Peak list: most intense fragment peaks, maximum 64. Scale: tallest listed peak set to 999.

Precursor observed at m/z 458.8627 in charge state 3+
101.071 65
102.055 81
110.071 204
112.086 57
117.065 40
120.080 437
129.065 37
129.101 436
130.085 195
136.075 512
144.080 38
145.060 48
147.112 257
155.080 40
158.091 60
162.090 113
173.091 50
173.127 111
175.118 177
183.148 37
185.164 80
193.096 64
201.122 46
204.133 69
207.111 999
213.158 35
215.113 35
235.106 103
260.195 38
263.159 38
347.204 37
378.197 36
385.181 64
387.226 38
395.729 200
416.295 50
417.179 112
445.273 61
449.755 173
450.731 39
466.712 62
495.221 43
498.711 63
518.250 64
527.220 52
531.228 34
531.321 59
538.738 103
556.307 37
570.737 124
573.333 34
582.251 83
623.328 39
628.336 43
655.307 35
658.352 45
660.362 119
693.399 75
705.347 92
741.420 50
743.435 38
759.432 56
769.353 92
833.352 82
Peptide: SFSGYGGHGM[Oxidation]SSGK
How sure: 0.99
Modifications: oxidation on M10; Elemental formula: C57H83N17O21S; Calculated monoisotopic mass: 1373.5670 Da; Precursor error: -0.5 ppm; Bonds covered: 8 of 13; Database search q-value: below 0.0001; Order taken from the database: S1-F2, G6-H8, G9-M10
Peak labels: 207.111 a2, 136.075 imm(Y), 120.080 imm(F), 129.101 y1-H2O, 147.112 y1, 110.071 imm(H), 130.085 y1-NH3, 570.737 y12++, 417.179 y9++, 235.106 b2, 538.738 y12-CH4SO++, 769.353 y9-CH4SO, 582.251 y6, 833.352 y9, 204.133 y2, 385.181 y9-CH4SO++, 518.250 y6-CH4SO, 498.711 y10++, 466.712 y10-CH4SO++, 527.220 y11++, 145.060 int. SG, 495.221 y11-CH4SO++, 117.065 int. SG-CO, 378.197 y4, 655.307 y7-CH4SO

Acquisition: The sample is from Sparus aurata. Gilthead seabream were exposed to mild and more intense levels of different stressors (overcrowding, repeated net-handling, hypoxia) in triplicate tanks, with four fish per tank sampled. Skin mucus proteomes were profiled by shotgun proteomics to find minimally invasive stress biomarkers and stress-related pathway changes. The sample: material: skin mucus; treatment: repeated net-handling. Peptides were produced with trypsin as the protease. Source instrument: Q Exactive.